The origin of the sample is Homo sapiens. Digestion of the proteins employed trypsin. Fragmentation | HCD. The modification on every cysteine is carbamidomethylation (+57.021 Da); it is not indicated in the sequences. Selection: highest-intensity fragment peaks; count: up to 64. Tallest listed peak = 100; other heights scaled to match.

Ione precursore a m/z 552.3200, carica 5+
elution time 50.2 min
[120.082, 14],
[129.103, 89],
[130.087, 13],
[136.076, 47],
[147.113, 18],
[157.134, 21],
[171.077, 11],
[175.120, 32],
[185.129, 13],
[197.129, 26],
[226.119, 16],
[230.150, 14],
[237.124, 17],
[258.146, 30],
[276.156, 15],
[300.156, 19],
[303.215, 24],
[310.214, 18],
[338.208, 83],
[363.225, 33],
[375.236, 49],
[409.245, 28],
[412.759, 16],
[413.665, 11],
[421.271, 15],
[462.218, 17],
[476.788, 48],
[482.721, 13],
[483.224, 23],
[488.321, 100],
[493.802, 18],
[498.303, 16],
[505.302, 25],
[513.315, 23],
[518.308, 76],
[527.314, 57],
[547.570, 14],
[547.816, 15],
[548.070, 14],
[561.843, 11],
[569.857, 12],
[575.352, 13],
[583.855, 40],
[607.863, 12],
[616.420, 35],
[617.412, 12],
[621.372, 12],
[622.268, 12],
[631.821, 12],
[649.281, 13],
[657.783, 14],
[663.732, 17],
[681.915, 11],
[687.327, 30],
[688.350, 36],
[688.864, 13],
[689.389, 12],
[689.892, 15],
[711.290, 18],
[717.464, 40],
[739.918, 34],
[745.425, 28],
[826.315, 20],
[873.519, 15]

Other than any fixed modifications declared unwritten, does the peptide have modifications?
None to report.

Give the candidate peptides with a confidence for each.
RRAVIEVQTLITYIDLKEALEKR, 90%

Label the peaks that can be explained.
ion	m/z
b9-H2O++	518.308
b9++	527.314
b8++	476.788
imm. Y	136.076
b10++	583.855
y12++	739.918
b6++	363.225
y1	175.120
y6	745.425
y2	303.215
y8++	493.802
b7++	412.759
y11++ iso1	689.892
y7	873.519
y11++	689.389
y10++	607.863
b12-H2O++	681.915

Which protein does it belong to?
BAG family molecular chaperone regulator 5 (BAG5, Q9UL15), residues 333 to 355.

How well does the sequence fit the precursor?
Calc. m/z 552.3255, error -10.0 ppm.

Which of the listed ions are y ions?
y1, y2, y6, y7, y8, y10, y11 and y12.

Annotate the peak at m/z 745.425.
Identity of m/z 745.425: y6 - the last 6 residues (EALEKR), charge 1+.